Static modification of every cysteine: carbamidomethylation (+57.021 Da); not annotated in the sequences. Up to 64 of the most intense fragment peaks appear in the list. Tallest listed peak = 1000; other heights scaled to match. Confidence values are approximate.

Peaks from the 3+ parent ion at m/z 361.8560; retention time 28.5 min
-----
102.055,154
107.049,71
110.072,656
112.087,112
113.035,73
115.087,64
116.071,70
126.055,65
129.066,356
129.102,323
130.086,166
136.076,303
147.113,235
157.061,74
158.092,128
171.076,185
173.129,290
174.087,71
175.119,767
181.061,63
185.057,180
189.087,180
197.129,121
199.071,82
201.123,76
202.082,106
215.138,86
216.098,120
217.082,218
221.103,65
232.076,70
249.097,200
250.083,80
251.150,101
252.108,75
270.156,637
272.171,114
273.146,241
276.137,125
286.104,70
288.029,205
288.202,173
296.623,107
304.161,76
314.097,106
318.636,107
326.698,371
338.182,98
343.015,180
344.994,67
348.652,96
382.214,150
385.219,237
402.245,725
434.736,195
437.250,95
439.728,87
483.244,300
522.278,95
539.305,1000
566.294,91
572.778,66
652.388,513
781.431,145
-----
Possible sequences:
1. TNSELHNLR	secure
Calculated monoisotopic mass: 1082.5469 Da
Precursor error: -0.6 ppm
Intensity explained: 59%
Protein match: Coiled-coil domain-containing protein 62 (CCDC62, Q6P9F0)
Protein positions: 278-286
Order not shown by the fragments: T1-N2
Fragment assignments:
-----
102.055,154 "immonium E"
107.049,71 "?"
110.072,656 "immonium H"
112.087,112 "immonium R-NH3"
113.035,73 "?"
115.087,64 "?"
116.071,70 "?"
126.055,65 "?"
129.066,356 "?"
129.102,323 "?"
130.086,166 "?"
136.076,303 "?"
147.113,235 "?"
157.061,74 "?"
158.092,128 "y(1)-NH3"
171.076,185 "?"
173.129,290 "?"
174.087,71 "internal-NS-CO"
175.119,767 "y(1)"
181.061,63 "?"
185.057,180 "?"
189.087,180 "internal-SE-CO"
197.129,121 "?"
199.071,82 "b(2)-NH3"
201.123,76 "?"
202.082,106 "internal-NS"
215.138,86 "?"
216.098,120 "b(2)"
217.082,218 "internal-SE"
221.103,65 "?"
232.076,70 "?"
249.097,200 "?"
250.083,80 "?"
251.150,101 "internal-LH"
252.108,75 "internal-HN"
270.156,637 "y(4) 2+"
272.171,114 "?"
273.146,241 "?"
276.137,125 "?"
286.104,70 "b(3)-NH3"
288.029,205 "?"
288.202,173 "y(2)"
296.623,107 "?"
304.161,76 "?"
314.097,106 "?"
318.636,107 "?"
326.698,371 "y(5) 2+"
338.182,98 "?"
343.015,180 "?"
344.994,67 "?"
348.652,96 "?"
382.214,150 "y(6)-H2O 2+"
385.219,237 "y(3)-NH3"
402.245,725 "y(3)"
434.736,195 "y(7) 2+"
437.250,95 "?"
439.728,87 "?"
483.244,300 "y(8)-NH3 2+"
522.278,95 "y(4)-NH3"
539.305,1000 "y(4)"
566.294,91 "?"
572.778,66 "?"
652.388,513 "y(5)"
781.431,145 "y(6)"
-----

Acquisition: This one is from Homo sapiens. Sample conditions: material: ejaculated spermatozoa. Proteins were digested with trypsin. MS/MS fragmentation: HCD.